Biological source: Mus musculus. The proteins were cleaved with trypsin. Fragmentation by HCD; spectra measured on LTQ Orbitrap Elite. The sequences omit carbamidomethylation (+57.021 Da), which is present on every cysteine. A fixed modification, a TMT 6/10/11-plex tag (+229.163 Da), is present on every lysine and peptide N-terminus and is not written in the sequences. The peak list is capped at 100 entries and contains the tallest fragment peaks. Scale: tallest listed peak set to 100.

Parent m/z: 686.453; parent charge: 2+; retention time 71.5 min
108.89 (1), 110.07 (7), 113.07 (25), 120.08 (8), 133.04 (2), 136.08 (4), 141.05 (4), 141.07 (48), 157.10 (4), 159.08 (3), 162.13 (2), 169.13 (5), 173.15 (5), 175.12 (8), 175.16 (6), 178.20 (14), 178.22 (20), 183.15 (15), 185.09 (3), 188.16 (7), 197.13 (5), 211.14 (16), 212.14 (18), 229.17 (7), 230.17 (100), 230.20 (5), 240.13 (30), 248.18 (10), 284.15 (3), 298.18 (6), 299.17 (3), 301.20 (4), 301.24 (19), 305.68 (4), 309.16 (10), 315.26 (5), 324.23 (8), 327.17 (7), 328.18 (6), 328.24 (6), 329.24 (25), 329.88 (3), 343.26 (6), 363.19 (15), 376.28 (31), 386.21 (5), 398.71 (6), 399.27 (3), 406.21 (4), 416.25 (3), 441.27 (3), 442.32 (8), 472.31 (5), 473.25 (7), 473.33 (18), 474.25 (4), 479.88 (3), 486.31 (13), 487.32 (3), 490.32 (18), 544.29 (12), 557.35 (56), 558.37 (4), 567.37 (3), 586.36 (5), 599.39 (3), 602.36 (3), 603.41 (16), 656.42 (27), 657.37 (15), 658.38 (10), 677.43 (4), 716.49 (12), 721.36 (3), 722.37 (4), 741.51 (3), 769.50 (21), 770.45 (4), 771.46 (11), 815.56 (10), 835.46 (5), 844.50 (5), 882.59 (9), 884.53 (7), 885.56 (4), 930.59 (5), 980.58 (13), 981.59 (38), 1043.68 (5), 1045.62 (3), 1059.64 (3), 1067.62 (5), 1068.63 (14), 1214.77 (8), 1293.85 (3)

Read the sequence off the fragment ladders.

Precursor (2+) at m/z 686.453: neutral mass 1370.891 Da.

The y-ion series, read from the C-terminus, with a start of 19.018 (water plus a proton):
y1 376.28: +357.26 = K(+229.16)
y2 490.32: +114.04 = N
y3 603.41: +113.09 = L/I
y4 716.49: +113.08 = L/I
y5 815.56: +99.07 = V
y6 930.59: +115.03 = D
y7 1043.68: +113.09 = L/I
Taking the last y ion from MH+ leaves 328.22 = V with the terminal +229.16

We read the b series from the N-terminus, starting from a proton (1.007):
b1 329.24: +328.23 = V with the terminal +229.16
b2 442.32: +113.08 = L/I
b3 557.35: +115.03 = D
b4 656.42: +99.07 = V
b5 769.50: +113.08 = L/I
b6 882.59: +113.09 = L/I
Gap between the last b ion and the whole peptide (MH+, less water): 471.30 = a gap that fits K(+229.16) + N (order open)

Calculated mass 1370.890 Da; matched peptide VLDVILNK. The masses do not tell L from I, so that choice is not read from the ladders.

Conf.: 99%
Identified fragments: 230.17 [tag ion] | 301.24 [a1] | 329.24 [b1] | 376.28 [y1] | 441.27 [internal LDVI] | 442.32 [b2] | 490.32 [y2] | 557.35 [b3] | 603.41 [y3] | 656.42 [b4] | 677.43 [precursor-H2O^2] | 716.49 [y4] | 741.51 [a5] | 769.50 [b5] | 815.56 [y5] | 882.59 [b6] | 930.59 [y6] | 1043.68 [y7]